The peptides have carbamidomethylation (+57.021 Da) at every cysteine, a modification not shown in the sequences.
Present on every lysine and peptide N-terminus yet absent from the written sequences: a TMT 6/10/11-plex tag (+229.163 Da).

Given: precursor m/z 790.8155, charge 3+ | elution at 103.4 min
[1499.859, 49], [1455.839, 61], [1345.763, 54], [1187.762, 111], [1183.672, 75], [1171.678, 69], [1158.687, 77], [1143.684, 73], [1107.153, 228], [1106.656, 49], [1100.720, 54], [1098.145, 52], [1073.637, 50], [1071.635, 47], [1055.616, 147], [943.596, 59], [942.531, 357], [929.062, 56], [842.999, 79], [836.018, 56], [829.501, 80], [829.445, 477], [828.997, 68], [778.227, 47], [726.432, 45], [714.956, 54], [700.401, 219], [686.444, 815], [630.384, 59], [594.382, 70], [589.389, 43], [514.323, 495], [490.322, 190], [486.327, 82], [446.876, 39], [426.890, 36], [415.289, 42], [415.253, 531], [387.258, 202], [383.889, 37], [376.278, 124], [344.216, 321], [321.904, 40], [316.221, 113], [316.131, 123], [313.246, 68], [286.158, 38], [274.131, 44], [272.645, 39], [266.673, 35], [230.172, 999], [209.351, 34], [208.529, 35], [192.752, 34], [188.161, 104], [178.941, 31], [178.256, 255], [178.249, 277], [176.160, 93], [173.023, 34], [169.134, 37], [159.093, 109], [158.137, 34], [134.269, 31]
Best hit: NAVWELLQSGKPVNK, probability 99%
Calculated monoisotopic mass: 2369.4040 Da | Bond coverage: 13 of 14 | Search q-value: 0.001 | Residues the ladder does not order: G10-K11
Fragment ions:
[1499.859, 49] "?", [1455.839, 61] "?", [1345.763, 54] "?", [1187.762, 111] "y7", [1183.672, 75] "b8", [1171.678, 69] "?", [1158.687, 77] "?", [1143.684, 73] "?", [1107.153, 228] "?", [1106.656, 49] "?", [1100.720, 54] "y6", [1098.145, 52] "?", [1073.637, 50] "?", [1071.635, 47] "?", [1055.616, 147] "b7", [943.596, 59] "?", [942.531, 357] "b6", [929.062, 56] "y12^2", [842.999, 79] "b11^2", [836.018, 56] "y11^2", [829.501, 80] "?", [829.445, 477] "b5", [828.997, 68] "?", [778.227, 47] "?", [726.432, 45] "?", [714.956, 54] "y9^2", [700.401, 219] "b4", [686.444, 815] "y4", [630.384, 59] "QSGK internal", [594.382, 70] "y7^2", [589.389, 43] "y3", [514.323, 495] "b3", [490.322, 190] "y2", [486.327, 82] "a3", [446.876, 39] "?", [426.890, 36] "?", [415.289, 42] "GK internal", [415.253, 531] "b2", [387.258, 202] "a2", [383.889, 37] "?", [376.278, 124] "y1", [344.216, 321] "b1", [321.904, 40] "?", [316.221, 113] "a1", [316.131, 123] "WE internal", [313.246, 68] "?", [286.158, 38] "VW internal", [274.131, 44] "?", [272.645, 39] "?", [266.673, 35] "?", [230.172, 999] "intact tag", [209.351, 34] "?", [208.529, 35] "?", [192.752, 34] "?", [188.161, 104] "?", [178.941, 31] "?", [178.256, 255] "?", [178.249, 277] "?", [176.160, 93] "?", [173.023, 34] "?", [169.134, 37] "?", [159.093, 109] "immonium W", [158.137, 34] "?", [134.269, 31] "?"

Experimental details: Sample species: Desulfitobacterium hafniense DCB-2. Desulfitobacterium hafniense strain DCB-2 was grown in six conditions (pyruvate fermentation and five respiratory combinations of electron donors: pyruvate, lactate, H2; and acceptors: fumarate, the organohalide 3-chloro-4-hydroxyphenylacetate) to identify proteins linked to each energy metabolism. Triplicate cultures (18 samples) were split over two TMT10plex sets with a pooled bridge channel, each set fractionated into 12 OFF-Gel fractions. The sample: strain: DCB-2; material: cells; extract: OFF-Gel peptide fraction; fraction: 11. Digested with trypsin. The peptide ions were fragmented by HCD; the mass spectrometer was Orbitrap Fusion Lumos.